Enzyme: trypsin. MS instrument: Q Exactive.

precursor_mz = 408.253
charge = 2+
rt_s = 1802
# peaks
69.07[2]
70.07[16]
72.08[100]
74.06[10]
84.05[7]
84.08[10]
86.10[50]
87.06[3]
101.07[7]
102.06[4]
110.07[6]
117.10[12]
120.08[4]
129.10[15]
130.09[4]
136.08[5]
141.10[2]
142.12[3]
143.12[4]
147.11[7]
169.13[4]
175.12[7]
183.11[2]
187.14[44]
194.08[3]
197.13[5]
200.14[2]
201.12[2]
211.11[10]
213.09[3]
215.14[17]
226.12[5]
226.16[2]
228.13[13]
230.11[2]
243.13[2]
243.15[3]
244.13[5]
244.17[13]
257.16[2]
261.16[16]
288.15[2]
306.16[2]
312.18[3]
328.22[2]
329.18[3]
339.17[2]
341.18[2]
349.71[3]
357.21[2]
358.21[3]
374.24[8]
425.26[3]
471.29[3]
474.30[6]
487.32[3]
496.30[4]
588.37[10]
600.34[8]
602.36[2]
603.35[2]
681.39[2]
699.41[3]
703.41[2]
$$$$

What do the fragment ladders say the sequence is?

A neutral mass of 814.491 Da follows from the precursor at m/z 408.253 with charge 2+.

Series: y; read from: C-terminus; start: water plus a proton (19.018):
y1 147.11: +128.09 = K
y2 261.16: +114.05 = N
y3 374.24: +113.08 = L/I
y4 487.32: +113.08 = L/I
y5 588.37: +101.05 = T
Taking the last y ion from MH+ leaves 227.13 = a gap that may be A + R, or L/I + N, or Q + V (this step gives no order)

Beginning at a proton (1.007), read the b ions from the N-terminus:
b2 228.13: +227.12 = a gap that may be A + R, or L/I + N, or Q + V (this step gives no order)
b3 329.18: +101.05 = T

So far the sequence reads <gap 227.12>TLLNK, with masses in place of the unread parts. L stands for leucine or isoleucine, which have the same mass.

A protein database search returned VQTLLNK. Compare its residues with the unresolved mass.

VQ accounts for the 227.12 gap (calc. 227.127).
Calculated mass 814.491 Da; observed 814.491 Da.

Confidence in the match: high
Ion assignments: 72.08 [imm. V] | 74.06 [imm. T] | 84.05 [imm. Q-NH3] | 84.08 [imm. K-NH3] | 86.10 [imm. L/I] | 87.06 [imm. N] | 101.07 [imm. Q] | 129.10 [y1-H2O] | 130.09 [y1-NH3] | 147.11 [y1] | 187.14 [internal TL-CO] | 197.13 [internal TL-H2O] | 200.14 [a2] | 211.11 [b2-NH3] | 215.14 [internal TL] | 228.13 [b2] | 230.11 [internal QT] | 243.15 [y2-H2O] | 244.13 [y2-NH3] | 244.17 [y4++] | 261.16 [y2] | 328.22 [internal TLL] | 329.18 [b3] | 349.71 [y6-H2O++] | 357.21 [y3-NH3] | 374.24 [y3] | 487.32 [y4] | 588.37 [y5] | 699.41 [y6-NH3]